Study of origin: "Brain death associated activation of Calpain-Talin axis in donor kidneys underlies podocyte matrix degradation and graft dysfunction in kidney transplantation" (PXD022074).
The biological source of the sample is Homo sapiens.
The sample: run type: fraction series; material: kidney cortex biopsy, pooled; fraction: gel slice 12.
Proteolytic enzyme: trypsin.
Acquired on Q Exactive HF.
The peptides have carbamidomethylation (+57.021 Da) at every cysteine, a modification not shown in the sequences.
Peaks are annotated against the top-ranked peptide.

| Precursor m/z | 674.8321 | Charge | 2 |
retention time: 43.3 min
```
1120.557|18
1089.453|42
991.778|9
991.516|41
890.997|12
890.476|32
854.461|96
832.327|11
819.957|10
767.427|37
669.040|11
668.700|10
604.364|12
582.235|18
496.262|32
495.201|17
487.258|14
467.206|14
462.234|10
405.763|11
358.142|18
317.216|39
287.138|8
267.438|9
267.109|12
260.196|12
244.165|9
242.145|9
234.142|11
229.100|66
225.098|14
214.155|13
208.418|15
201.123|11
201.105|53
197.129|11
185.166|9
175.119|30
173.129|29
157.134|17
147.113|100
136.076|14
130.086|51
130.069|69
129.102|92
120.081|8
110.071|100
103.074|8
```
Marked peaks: 110.071 (immonium H), 129.102 (y1-H2O), 130.069 (a1), 130.086 (y1-NH3), 136.076 (immonium Y), 147.113 (y1), 173.129 (int SL-CO), 201.105 (a2), 201.123 (int SL), 225.098 (int HS), 229.100 (b2), 260.196 (y2), 267.109 (int EH), 317.216 (y3), 358.142 (b3), 467.206 (a4), 487.258 (y9-H2O^2), 495.201 (b4), 496.262 (y9^2), 582.235 (b5), 604.364 (y6), 767.427 (y7), 832.327 (b7), 854.461 (y8), 991.516 (y9), 1089.453 (b10), 1120.557 (y10)
Call: (+26.02)-MAEHSYSSLGLK (confidence 85%)
Monoisotopic mass: 1347.6493 Da; Mass error: +0.3 ppm; Explained intensity: 80%; Bonds covered: 9 of 11; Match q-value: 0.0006; Precursor neutral mass: 1347.650 Da; Stretches of unproven order: M1-A2, S8-L9